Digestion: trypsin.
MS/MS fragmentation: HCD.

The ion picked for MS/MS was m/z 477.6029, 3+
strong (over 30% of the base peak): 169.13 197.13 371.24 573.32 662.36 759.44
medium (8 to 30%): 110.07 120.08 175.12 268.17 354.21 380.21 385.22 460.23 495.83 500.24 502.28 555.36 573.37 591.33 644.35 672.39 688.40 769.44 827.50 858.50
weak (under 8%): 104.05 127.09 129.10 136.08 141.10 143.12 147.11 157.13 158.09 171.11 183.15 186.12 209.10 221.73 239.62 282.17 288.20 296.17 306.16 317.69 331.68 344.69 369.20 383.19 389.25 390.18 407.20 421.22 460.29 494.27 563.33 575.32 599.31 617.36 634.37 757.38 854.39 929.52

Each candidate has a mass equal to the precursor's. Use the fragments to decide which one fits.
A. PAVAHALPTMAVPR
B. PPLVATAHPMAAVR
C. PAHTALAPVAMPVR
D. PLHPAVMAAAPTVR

Final answer: C, PAHTALAPVAMPVR. Matched b and y ion counts: 5 for A, 2 for B, 18 for C and 1 for D.

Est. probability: 99%
Assigned peaks:
ion	m/z
immonium M	104.05
immonium H	110.07
a2	141.10
int VA-CO	143.12
y1-NH3	158.09
int PV-CO	169.13
int VA	171.11
y1	175.12
y3^2	186.12
int PV	197.13
int AH	209.10
b5^2	239.62
int APV	268.17
b6^2	296.17
b3	306.16
b7^2	331.68
y3-NH3	354.21
y3	371.24
b8^2	380.21
y7^2	385.22
b4	407.20
b5-H2O	460.23
y4	502.28
y11^2	563.33
y5	573.32
b6	591.33
a7	634.37
b7-H2O	644.35
b7	662.36
y6	672.39
y7	769.44
b10	929.52